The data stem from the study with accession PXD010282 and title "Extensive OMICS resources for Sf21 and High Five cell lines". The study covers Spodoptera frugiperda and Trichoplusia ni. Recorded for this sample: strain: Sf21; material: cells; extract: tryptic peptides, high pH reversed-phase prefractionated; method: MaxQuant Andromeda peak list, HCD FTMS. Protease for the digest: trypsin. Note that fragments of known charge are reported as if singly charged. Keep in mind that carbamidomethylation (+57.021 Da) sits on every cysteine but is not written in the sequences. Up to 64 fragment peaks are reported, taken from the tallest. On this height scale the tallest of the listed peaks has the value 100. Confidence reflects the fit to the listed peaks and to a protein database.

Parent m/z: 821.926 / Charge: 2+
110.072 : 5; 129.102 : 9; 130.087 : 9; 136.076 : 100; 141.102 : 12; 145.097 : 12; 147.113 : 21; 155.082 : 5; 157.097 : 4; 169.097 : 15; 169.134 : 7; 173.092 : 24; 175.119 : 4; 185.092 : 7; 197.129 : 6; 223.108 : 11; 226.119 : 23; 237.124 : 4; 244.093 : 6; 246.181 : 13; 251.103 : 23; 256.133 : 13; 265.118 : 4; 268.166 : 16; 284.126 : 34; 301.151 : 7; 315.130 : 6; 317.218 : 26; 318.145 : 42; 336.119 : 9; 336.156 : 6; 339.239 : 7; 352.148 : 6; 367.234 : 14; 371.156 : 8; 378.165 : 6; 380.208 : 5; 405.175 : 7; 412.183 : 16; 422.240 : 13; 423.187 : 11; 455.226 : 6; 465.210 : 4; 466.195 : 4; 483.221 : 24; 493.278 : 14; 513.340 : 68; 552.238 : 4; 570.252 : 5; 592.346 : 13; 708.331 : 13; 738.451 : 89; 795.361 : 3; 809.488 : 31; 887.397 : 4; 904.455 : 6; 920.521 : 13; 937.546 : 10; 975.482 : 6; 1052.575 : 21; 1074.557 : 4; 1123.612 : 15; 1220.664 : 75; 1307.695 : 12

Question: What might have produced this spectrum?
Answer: ATYSPADQAPQPVAVK (0.99)

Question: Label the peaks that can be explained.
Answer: 147.113 is y1, 246.181 is y2, 317.218 is y3, 513.340 is y5, 738.451 is y7, 809.488 is y8, 937.546 is y9, 1052.575 is y10, 1123.612 is y11, 1220.664 is y12, 1307.695 is y13, 173.092 is b2, 336.156 is b3, 423.187 is b4, 129.102 is y1-H2O, 130.087 is y1-NH3, 920.521 is y9-NH3, 155.082 is b2-H2O, 318.145 is b3-H2O, 405.175 is b4-H2O, 887.397 is b9-H2O, 145.097 is a2, 141.102 is int PA-CO, 157.097 is int SP-CO, 169.097 is int PA, 169.134 is int PV-CO, 185.092 is int SP, 197.129 is int PV, 223.108 is int YS-CO, 226.119 is int PQ, 237.124 is int TY-CO, 244.093 is int DQ, 251.103 is int YS, 265.118 is int TY, 268.166 is int PVA, 284.126 is int PAD, 315.130 is int ADQ, 352.148 is int TYS, 367.234 is int PVAV, 371.156 is int SPAD, 412.183 is int PADQ, 422.240 is int PQPV, 483.221 is int PADQA, 493.278 is int PQPVA, 592.346 is int PQPVAV, 136.076 is imm Y

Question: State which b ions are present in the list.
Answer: b2, b3 and b4.

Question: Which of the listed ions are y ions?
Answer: y1, y2, y3, y5, y7, y8, y9, y10, y11, y12 and y13.